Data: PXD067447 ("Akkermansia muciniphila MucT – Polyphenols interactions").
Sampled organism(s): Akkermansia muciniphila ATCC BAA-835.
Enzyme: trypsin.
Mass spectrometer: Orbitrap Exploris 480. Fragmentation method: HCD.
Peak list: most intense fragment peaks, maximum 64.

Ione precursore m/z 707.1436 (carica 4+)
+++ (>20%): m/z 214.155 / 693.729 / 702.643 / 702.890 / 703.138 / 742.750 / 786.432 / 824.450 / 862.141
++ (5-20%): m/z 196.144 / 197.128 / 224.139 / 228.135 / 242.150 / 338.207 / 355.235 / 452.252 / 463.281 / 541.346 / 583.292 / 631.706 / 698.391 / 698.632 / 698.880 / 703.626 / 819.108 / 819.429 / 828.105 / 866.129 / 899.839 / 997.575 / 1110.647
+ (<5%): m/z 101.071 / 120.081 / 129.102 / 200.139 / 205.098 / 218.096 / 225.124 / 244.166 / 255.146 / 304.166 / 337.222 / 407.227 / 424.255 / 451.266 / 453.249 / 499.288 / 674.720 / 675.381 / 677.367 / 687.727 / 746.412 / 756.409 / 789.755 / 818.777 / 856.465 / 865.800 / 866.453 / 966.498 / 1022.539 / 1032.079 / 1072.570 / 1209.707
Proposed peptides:
1. QLLNMFGEGTLLRQAIDRLDGLVPR: highly likely, 90%
Mods: none | Molecular formula: C124H209N37O36S | Matched intensity: 83% | Bonds covered: 11 of 24 | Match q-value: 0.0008 | Observed mass: 2824.545 Da | Order taken from the database: G9-D17, R18-D20, G21-L22, V23-R25
Fragment assignments: 101.071 = a1, 120.081 = Imm-F, 197.128 = internal-VP, 200.139 = internal-LN-CO, 205.098 = internal-FG, 214.155 = a2, 224.139 = b2-H2O, 225.124 = b2-NH3, 228.135 = internal-LN, 242.150 = b2, 255.146 = y2-NH3, 337.222 = b3-H2O, 338.207 = b3-NH3, 355.235 = b3, 451.266 = b4-H2O, 452.252 = b4-NH3, 463.281 = y8 2+, 541.346 = y5, 583.292 = b5-NH3, 631.706 = y17 3+, 674.720 = y18 3+, 693.729 = y19 3+, 702.643 = prec-H2O 4+, 702.890 = prec-NH3 4+, 703.138 = prec-NH3 4+ iso1, 742.750 = y20 3+, 786.432 = y21 3+, 819.108 = b22 3+, 824.450 = y22 3+, 862.141 = y23 3+, 899.839 = y24 3+